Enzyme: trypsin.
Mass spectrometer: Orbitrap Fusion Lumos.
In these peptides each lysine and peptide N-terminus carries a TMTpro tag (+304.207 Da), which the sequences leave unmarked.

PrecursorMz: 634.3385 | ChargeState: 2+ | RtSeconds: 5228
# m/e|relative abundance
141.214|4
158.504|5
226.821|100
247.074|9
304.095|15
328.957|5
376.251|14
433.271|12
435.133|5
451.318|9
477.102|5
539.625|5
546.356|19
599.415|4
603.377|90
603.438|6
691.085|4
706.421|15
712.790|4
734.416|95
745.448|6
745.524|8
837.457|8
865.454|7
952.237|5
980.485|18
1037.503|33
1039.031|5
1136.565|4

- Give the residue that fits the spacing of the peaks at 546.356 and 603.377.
  The peaks are 57.021 apart, matching glycine (G) with residue mass 57.021.

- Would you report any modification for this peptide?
  No, there is none to report.

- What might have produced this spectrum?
    AGLGMMDGVL [0.99]

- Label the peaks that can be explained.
  376.251 [b1]; 433.271 [b2]; 546.356 [b3]; 603.377 [b4]; 734.416 [b5]; 865.454 [b6]; 980.485 [b7]; 1037.503 [b8]; 1136.565 [b9]; 706.421 [a5]; 837.457 [a6]; 247.074 [internal-MD]; 304.095 [internal-MDG]; 435.133 [internal-GMMD]

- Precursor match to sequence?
  The m/z calculates to 634.3391, so the error is -1.0 ppm.

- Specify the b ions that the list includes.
  b1, b2, b3, b4, b5, b6, b7, b8 and b9.

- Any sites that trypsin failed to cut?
  Missed sites: 0.

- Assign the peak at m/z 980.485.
  The peak at m/z 980.485 is assigned to b7, which represents the first 7 residues (AGLGMMD), charge 1+.